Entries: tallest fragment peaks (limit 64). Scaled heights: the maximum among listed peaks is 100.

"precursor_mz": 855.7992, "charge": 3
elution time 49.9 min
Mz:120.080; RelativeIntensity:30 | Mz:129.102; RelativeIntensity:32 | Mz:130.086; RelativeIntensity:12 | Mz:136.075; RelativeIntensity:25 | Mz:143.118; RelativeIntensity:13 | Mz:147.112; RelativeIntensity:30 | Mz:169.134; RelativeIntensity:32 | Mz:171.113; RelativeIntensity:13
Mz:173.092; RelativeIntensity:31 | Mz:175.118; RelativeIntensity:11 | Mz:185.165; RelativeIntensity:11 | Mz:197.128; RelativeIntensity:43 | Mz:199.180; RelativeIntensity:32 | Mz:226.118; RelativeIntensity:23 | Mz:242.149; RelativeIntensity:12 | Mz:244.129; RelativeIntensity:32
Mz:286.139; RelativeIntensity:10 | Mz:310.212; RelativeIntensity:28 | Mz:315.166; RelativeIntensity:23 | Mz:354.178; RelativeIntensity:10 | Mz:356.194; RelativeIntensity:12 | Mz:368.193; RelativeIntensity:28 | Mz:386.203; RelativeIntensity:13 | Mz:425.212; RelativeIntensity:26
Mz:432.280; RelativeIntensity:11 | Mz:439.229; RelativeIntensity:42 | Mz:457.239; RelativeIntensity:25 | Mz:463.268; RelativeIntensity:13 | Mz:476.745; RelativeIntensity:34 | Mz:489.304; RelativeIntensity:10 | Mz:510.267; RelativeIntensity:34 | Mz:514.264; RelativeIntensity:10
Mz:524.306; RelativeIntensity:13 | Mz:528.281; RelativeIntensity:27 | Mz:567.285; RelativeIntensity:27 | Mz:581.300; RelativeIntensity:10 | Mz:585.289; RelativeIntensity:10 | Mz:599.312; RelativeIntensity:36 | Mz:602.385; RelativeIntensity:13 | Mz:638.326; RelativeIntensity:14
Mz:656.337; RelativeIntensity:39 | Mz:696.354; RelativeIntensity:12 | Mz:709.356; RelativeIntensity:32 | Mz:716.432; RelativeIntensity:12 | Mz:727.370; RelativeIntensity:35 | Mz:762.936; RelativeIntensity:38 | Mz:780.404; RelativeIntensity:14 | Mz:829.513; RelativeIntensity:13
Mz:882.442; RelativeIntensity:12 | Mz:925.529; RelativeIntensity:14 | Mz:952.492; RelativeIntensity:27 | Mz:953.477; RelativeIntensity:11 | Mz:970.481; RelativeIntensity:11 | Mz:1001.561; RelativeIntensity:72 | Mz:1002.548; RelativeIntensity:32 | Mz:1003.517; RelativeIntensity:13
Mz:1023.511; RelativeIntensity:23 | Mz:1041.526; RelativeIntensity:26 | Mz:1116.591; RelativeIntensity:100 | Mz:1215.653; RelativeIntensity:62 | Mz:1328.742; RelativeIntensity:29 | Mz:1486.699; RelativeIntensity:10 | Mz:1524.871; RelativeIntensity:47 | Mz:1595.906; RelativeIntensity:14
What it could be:
1. TAAAAAAAGAATAAPVLVDGDLNLGSVVK, 99%
Chemical formula: C111H189N31O38; Error: -2.0 ppm; Explained intensity: 76%; Bond coverage: 21 of 28; From protein: Cartilage acidic protein 1 (CRTAC1, Q9NQ79); Taxon: Homo sapiens; Measured neutral mass: 2564.376 Da; Order taken from the database: T1-A2, A11-A13, P15-V16, G20-D21, S26-V28
Annotation:
Mz:120.080; RelativeIntensity:30; ion:none | Mz:129.102; RelativeIntensity:32; ion:y1-H2O | Mz:130.086; RelativeIntensity:12; ion:y1-NH3 | Mz:136.075; RelativeIntensity:25; ion:none | Mz:143.118; RelativeIntensity:13; ion:internal LG-CO | Mz:147.112; RelativeIntensity:30; ion:y1 | Mz:169.134; RelativeIntensity:32; ion:internal PV-CO | Mz:171.113; RelativeIntensity:13; ion:internal LG
Mz:173.092; RelativeIntensity:31; ion:b2 | Mz:175.118; RelativeIntensity:11; ion:none | Mz:185.165; RelativeIntensity:11; ion:none | Mz:197.128; RelativeIntensity:43; ion:internal PV | Mz:199.180; RelativeIntensity:32; ion:none | Mz:226.118; RelativeIntensity:23; ion:b3-H2O | Mz:242.149; RelativeIntensity:12; ion:none | Mz:244.129; RelativeIntensity:32; ion:b3
Mz:286.139; RelativeIntensity:10; ion:internal GDL | Mz:310.212; RelativeIntensity:28; ion:internal PVL | Mz:315.166; RelativeIntensity:23; ion:b4 | Mz:354.178; RelativeIntensity:10; ion:none | Mz:356.194; RelativeIntensity:12; ion:none | Mz:368.193; RelativeIntensity:28; ion:b5-H2O | Mz:386.203; RelativeIntensity:13; ion:b5 | Mz:425.212; RelativeIntensity:26; ion:none
Mz:432.280; RelativeIntensity:11; ion:y4 | Mz:439.229; RelativeIntensity:42; ion:b6-H2O | Mz:457.239; RelativeIntensity:25; ion:b6 | Mz:463.268; RelativeIntensity:13; ion:none | Mz:476.745; RelativeIntensity:34; ion:none | Mz:489.304; RelativeIntensity:10; ion:y5 | Mz:510.267; RelativeIntensity:34; ion:b7-H2O | Mz:514.264; RelativeIntensity:10; ion:none
Mz:524.306; RelativeIntensity:13; ion:internal PVLVD | Mz:528.281; RelativeIntensity:27; ion:b7 | Mz:567.285; RelativeIntensity:27; ion:none | Mz:581.300; RelativeIntensity:10; ion:b8-H2O | Mz:585.289; RelativeIntensity:10; ion:none | Mz:599.312; RelativeIntensity:36; ion:b8 | Mz:602.385; RelativeIntensity:13; ion:y6 | Mz:638.326; RelativeIntensity:14; ion:b9-H2O
Mz:656.337; RelativeIntensity:39; ion:b9 | Mz:696.354; RelativeIntensity:12; ion:none | Mz:709.356; RelativeIntensity:32; ion:b10-H2O | Mz:716.432; RelativeIntensity:12; ion:y7 | Mz:727.370; RelativeIntensity:35; ion:b10 | Mz:762.936; RelativeIntensity:38; ion:y15^2 | Mz:780.404; RelativeIntensity:14; ion:b11-H2O | Mz:829.513; RelativeIntensity:13; ion:y8
Mz:882.442; RelativeIntensity:12; ion:none | Mz:925.529; RelativeIntensity:14; ion:none | Mz:952.492; RelativeIntensity:27; ion:b13-H2O | Mz:953.477; RelativeIntensity:11; ion:none | Mz:970.481; RelativeIntensity:11; ion:b13 | Mz:1001.561; RelativeIntensity:72; ion:y10 | Mz:1002.548; RelativeIntensity:32; ion:none | Mz:1003.517; RelativeIntensity:13; ion:none
Mz:1023.511; RelativeIntensity:23; ion:b14-H2O | Mz:1041.526; RelativeIntensity:26; ion:b14 | Mz:1116.591; RelativeIntensity:100; ion:y11 | Mz:1215.653; RelativeIntensity:62; ion:y12 | Mz:1328.742; RelativeIntensity:29; ion:y13 | Mz:1486.699; RelativeIntensity:10; ion:none | Mz:1524.871; RelativeIntensity:47; ion:y15 | Mz:1595.906; RelativeIntensity:14; ion:y16

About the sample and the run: Sample species: Homo sapiens. Fragmentation method: HCD.